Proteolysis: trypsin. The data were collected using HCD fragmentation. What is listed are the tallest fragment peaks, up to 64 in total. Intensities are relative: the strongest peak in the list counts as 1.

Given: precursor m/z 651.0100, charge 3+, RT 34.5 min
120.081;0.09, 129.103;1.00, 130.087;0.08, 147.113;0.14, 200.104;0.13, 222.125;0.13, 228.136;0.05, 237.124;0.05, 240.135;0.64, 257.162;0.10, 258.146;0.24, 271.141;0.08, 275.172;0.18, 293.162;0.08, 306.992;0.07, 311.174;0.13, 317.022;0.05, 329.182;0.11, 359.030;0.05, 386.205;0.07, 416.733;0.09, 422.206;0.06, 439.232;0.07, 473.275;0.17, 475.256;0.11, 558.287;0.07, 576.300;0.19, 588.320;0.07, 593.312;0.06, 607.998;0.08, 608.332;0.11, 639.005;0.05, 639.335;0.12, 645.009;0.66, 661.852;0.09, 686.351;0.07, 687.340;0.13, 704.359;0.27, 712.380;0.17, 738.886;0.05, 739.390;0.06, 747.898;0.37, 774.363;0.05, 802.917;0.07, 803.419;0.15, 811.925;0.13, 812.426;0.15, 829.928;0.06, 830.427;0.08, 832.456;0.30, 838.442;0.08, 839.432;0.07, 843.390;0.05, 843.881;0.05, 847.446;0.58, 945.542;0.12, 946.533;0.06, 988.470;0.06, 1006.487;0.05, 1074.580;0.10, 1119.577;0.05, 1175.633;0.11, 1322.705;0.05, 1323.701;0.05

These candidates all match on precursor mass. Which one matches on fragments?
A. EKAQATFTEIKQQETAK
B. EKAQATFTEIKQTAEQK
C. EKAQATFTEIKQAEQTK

B, which is EKAQATFTEIKQTAEQK. b and y ions matched in the spectrum: 21 for A, 24 for B and 21 for C.

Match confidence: 0.99
Fragment assignments: 147.113 = y1 | 275.172 = y2 | 475.256 = y4 | 576.300 = y5 | 704.359 = y6 | 832.456 = y7 | 416.733 = y7²⁺ | 945.542 = y8 | 473.275 = y8²⁺ | 1074.580 = y9 | 1175.633 = y10 | 588.320 = y10²⁺ | 1322.705 = y11 | 661.852 = y11²⁺ | 712.380 = y12²⁺ | 747.898 = y13²⁺ | 811.925 = y14²⁺ | 847.446 = y15²⁺ | 607.998 = y16³⁺ | 258.146 = b2 | 329.182 = b3 | 439.232 = b8²⁺ | 1006.487 = b9 | 1119.577 = b10 | 738.886 = b13²⁺ | 129.103 = y1-H2O | 130.087 = y1-NH3 | 257.162 = y2-H2O | 386.205 = y3-H2O | 558.287 = y5-H2O | 686.351 = y6-H2O | 687.340 = y6-NH3 | 739.390 = y13-NH3²⁺ | 802.917 = y14-H2O²⁺ | 803.419 = y14-NH3²⁺ | 838.442 = y15-H2O²⁺ | 240.135 = b2-H2O | 311.174 = b3-H2O | 988.470 = b9-H2O | 829.928 = b15-H2O²⁺ | 830.427 = b15-NH3²⁺ | 645.009 = parent-H2O³⁺ | 200.104 = AQ internal | 271.141 = AQA internal | 120.081 = imm F | 608.332 = y16³⁺+i | 812.426 = y14²⁺+i | 1323.701 = y11+i